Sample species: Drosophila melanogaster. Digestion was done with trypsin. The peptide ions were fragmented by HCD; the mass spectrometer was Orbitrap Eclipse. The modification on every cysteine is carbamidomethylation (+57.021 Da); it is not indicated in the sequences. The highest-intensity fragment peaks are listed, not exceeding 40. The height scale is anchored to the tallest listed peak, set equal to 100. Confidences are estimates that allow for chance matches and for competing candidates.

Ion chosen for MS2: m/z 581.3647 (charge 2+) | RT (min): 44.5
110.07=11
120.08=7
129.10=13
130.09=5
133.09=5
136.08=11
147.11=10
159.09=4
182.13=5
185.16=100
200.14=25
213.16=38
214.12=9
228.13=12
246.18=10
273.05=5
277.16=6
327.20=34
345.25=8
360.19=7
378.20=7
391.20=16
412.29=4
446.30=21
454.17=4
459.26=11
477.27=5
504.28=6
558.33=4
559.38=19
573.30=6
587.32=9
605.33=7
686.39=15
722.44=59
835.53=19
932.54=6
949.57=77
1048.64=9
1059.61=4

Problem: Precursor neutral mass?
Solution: Subtract 1.00728 from the m/z and multiply the result by 2: 1160.715 Da.

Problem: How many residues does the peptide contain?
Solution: Number of residues: 10.

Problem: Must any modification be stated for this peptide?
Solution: None.

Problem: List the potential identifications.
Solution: LVNIYITVVK (99%)

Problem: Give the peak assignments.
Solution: 129.10 (y1-H2O); 130.09 (y1-NH3); 136.08 (imm Y); 147.11 (y1); 185.16 (a2); 200.14 (internal-NI-CO); 213.16 (b2); 214.12 (internal-VN); 228.13 (internal-NI); 246.18 (y2); 277.16 (internal-IY); 327.20 (b3); 345.25 (y3); 360.19 (internal-YIT-H2O); 378.20 (internal-YIT); 391.20 (internal-NIY); 446.30 (y4); 477.27 (internal-YITV); 504.28 (internal-NIYI); 559.38 (y5); 722.44 (y6); 835.53 (y7); 932.54 (y8-NH3); 949.57 (y8); 1048.64 (y9)

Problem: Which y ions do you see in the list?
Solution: y1, y2, y3, y4, y5, y6, y7, y8 and y9.

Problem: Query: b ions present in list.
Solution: b2 and b3.

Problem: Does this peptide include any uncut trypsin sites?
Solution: None.